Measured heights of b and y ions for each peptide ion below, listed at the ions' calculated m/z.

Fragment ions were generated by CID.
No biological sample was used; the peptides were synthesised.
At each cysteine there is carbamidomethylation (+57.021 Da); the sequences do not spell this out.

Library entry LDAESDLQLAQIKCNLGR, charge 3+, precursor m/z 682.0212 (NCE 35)
(229.118 80) = b2
(230.137 10) = y4++
(300.155 40) = b3
(374.200 20) = y6++
(429.198 50) = b4
(430.742 40) = y7++
(494.771 70) = y8++
(516.230 10) = b5
(530.290 80) = y9++
(586.832 90) = y10++
(619.298 30) = y5
(631.257 20) = b6
(650.861 130) = y11++
(707.403 120) = y12++
(744.341 20) = b7
(764.917 220) = y13++
(808.433 939) = y14++
(872.954 350) = y15++
(908.473 999) = y16++
(965.986 260) = y17++
(985.484 10) = b9
(1056.521 20) = b10

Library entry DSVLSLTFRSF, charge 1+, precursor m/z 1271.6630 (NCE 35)
(556.288 10) = y4
(657.336 10) = y5
(770.420 10) = y6
(857.452 20) = y7
(970.536 10) = y8
(1019.552 110) = b9
(1069.604 20) = y9
(1106.584 70) = b10
(1156.636 999) = y10

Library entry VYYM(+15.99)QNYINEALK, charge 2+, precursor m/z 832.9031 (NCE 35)
(260.197 20) = y2
(263.139 20) = b2
(331.234 40) = y3
(426.202 50) = b3
(460.277 30) = y4
(573.238 70) = b4
(574.320 240) = y5
(620.306 80) = y10++
(687.404 180) = y6
(701.837 999) = y11++
(783.369 130) = y12++
(815.339 120) = b6
(850.467 140) = y7
(964.510 200) = y8
(978.403 60) = b7
(1091.487 90) = b8
(1092.568 260) = y9
(1205.530 30) = b9
(1239.604 150) = y10
(1334.572 50) = b10
(1402.667 80) = y11
(1405.609 50) = b11
(1518.693 70) = b12

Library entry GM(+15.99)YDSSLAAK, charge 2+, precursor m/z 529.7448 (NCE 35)
(205.064 260) = b2
(218.150 60) = y2
(289.187 80) = y3
(368.127 130) = b3
(402.271 40) = y4
(427.716 10) = y8++
(483.154 80) = b4
(489.303 90) = y5
(501.234 110) = y9++
(570.186 30) = b5
(576.335 190) = y6
(657.218 20) = b6
(691.362 390) = y7
(770.303 30) = b7
(841.340 60) = b8
(854.425 999) = y8
(912.377 60) = b9

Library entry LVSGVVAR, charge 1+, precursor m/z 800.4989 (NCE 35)
(246.156 50) = y2
(300.192 20) = b3
(345.224 120) = y3
(357.213 539) = b4
(444.293 60) = y4
(456.282 999) = b5
(501.314 280) = y5
(555.350 340) = b6
(588.346 230) = y6
(626.387 250) = b7
(687.415 100) = y7

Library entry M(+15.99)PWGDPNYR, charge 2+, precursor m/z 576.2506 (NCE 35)
(175.119 20) = y1
(245.095 70) = b2
(275.143 30) = y4++
(338.182 30) = y2
(431.175 160) = b3
(452.225 30) = y3
(454.206 120) = y7++
(488.196 40) = b4
(502.733 120) = y8++
(549.278 999) = y4
(603.223 270) = b5
(664.305 80) = y5
(721.326 529) = y6
(907.406 270) = y7
(977.382 20) = b8
(1004.458 30) = y8

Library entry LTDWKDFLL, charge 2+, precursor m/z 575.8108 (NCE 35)
(215.139 253) = b2
(245.186 107) = y2
(330.166 80) = b3
(392.254 27) = y3
(411.231 13) = y6++
(453.721 53) = b7++
(468.745 53) = y7++
(507.281 53) = y4
(510.263 653) = b8++
(516.245 280) = b4
(519.269 120) = y8++
(635.376 186) = y5
(644.340 67) = b5
(759.367 80) = b6
(821.456 253) = y6
(906.436 333) = b7
(936.483 999) = y7
(1019.520 839) = b8
(1037.530 120) = y8

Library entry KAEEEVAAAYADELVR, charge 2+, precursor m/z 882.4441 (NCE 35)
(329.182 30) = b3
(387.271 50) = y3
(458.225 40) = b4
(516.314 270) = y4
(539.780 20) = y10++
(587.267 70) = b5
(631.341 110) = y5
(686.336 240) = b6
(702.378 270) = y6
(757.373 280) = b7
(828.410 310) = b8
(865.441 619) = y7
(899.447 220) = b9
(936.479 649) = y8
(1007.516 749) = y9
(1062.510 160) = b10
(1078.553 999) = y10
(1133.547 80) = b11
(1177.621 390) = y11
(1248.574 210) = b12
(1306.664 190) = y12
(1377.617 30) = b13
(1435.706 120) = y13
(1490.701 30) = b14
(1564.749 90) = y14
(1589.769 50) = b15
(1635.786 110) = y15

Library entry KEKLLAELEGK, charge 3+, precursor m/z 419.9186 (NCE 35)
(147.113 40) = y1
(204.134 999) = y2
(223.634 40) = y4++
(258.145 67) = b2
(288.155 40) = y5++
(306.708 94) = b5++
(323.674 135) = y6++
(333.177 229) = y3
(342.226 94) = b6++
(380.216 108) = y7++
(386.240 54) = b3
(406.747 94) = b7++
(436.758 54) = y8++
(446.261 634) = y4
(463.289 189) = b8++
(499.324 189) = b4
(500.806 243) = y9++
(527.811 486) = b9++
(556.322 823) = b10++
(565.327 607) = y10++
(575.304 607) = y5
(612.408 94) = b5
(646.341 702) = y6
(683.445 67) = b6
(759.425 94) = y7
(812.488 54) = b7
(872.509 81) = y8
(925.572 67) = b8

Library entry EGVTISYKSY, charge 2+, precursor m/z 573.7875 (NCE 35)
(182.081 120) = y1
(187.071 40) = b2
(269.113 140) = y2
(286.140 50) = b3
(387.187 50) = b4
(397.208 110) = y3
(431.221 30) = y7++
(439.735 10) = b8++
(480.755 40) = y8++
(483.251 220) = b9++
(500.271 110) = b5
(509.266 50) = y9++
(560.271 190) = y4
(587.304 10) = b6
(647.304 999) = y5
(750.367 20) = b7
(760.388 190) = y6
(861.435 280) = y7
(878.462 90) = b8
(960.504 10) = y8
(965.494 130) = b9

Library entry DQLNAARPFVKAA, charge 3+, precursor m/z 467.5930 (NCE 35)
(244.093 300) = b2
(316.692 40) = y6++
(357.177 80) = b3
(385.201 90) = b7++
(388.255 10) = y4
(394.742 100) = y7++
(430.261 150) = y8++
(507.262 10) = b9++
(522.801 519) = y10++
(535.324 20) = y5
(542.257 40) = b5
(579.343 999) = y11++
(632.377 160) = y6
(643.372 20) = y12++
(656.362 110) = b12++
(769.395 10) = b7

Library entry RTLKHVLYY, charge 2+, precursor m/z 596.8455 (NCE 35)
(182.081 20) = y1
(345.145 110) = y2
(368.235 20) = b6++
(371.240 20) = b3
(424.777 210) = b7++
(458.229 20) = y3
(499.335 110) = b4
(506.309 999) = b8++
(557.297 10) = y4
(636.394 50) = b5
(694.356 50) = y5
(735.462 140) = b6
(848.547 140) = b7
(1011.610 80) = b8